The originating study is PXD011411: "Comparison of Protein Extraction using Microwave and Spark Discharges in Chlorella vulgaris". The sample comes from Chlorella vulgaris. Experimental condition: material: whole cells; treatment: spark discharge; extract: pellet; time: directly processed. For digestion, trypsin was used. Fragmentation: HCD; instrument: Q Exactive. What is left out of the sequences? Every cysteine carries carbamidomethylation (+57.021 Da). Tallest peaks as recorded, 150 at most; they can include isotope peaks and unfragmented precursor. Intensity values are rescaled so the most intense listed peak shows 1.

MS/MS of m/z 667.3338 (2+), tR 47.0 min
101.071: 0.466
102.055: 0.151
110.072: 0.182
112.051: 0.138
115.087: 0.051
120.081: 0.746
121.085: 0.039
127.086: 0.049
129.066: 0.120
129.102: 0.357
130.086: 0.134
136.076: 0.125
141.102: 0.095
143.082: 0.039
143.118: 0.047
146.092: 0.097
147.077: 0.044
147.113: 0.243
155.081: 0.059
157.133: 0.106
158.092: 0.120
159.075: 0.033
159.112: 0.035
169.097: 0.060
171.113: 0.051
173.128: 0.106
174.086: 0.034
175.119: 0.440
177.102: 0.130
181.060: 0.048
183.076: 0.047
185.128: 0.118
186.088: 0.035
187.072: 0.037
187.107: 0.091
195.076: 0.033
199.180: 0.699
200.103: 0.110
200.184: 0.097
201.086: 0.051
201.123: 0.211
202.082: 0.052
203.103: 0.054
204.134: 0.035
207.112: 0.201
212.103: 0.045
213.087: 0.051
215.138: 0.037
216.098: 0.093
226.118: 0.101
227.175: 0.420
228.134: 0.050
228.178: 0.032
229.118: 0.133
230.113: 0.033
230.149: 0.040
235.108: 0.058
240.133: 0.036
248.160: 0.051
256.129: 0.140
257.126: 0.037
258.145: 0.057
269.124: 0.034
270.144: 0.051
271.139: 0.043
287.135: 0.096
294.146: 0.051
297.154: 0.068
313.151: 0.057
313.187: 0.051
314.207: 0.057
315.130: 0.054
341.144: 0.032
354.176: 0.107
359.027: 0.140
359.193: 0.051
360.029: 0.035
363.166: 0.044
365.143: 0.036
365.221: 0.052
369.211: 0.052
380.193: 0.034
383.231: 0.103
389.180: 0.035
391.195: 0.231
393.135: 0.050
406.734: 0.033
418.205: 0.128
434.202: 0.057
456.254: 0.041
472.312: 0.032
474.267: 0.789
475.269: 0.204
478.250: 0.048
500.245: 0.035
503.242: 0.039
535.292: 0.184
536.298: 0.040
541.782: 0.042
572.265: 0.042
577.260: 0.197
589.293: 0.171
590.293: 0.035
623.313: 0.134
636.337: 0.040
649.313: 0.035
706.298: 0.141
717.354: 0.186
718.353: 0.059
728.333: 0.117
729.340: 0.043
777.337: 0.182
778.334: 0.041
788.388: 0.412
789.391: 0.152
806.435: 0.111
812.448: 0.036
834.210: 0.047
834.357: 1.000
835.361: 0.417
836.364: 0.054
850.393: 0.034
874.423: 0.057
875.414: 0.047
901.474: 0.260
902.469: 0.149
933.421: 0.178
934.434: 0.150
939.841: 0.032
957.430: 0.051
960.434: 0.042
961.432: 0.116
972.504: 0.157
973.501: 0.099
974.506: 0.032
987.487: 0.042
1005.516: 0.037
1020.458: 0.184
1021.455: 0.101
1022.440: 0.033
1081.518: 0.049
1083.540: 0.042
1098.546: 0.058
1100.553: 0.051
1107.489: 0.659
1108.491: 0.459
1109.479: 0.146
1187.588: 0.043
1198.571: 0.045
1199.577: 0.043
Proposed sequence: ILSSVGAEADSER
Assignment confidence: 99%
Calculated mass: 1332.6521 Da | Explained intensity: 34% | Protein: 60S acidic ribosomal protein P2 (D9Q98_003054, A0A9D4TUK1) | Position in protein: 26-38 | Organism: Chlorella vulgaris
Labelled peaks: imm(E) 102.06 | y1-NH3 158.09 | y1 175.12 | a2 199.18 | a2 13C 200.18 | b2 227.18 | internal VGA 228.13 | b2 13C 228.18 | y2-NH3 287.14 | b3 314.21 | b4-H2O 383.23 | y3 391.20 | y5 577.26 | y6 706.30 | y7 777.34 | y7 13C 778.33 | y8 834.36 | y8 13C 835.36 | y8 13C2 836.36 | y9 933.42 | y10 1020.46 | y10 13C 1021.46 | y11 1107.49 | y11 13C 1108.49
Further peaks fit a co-eluting peptide: FSQALAQDPTTR (2+, m/z 667.84): b2 235.11 | b3 363.17 | b4 434.20 | y4 474.27 | y5 589.29 | y6 717.35 | y7 788.39 | y8 901.47 | y9 972.50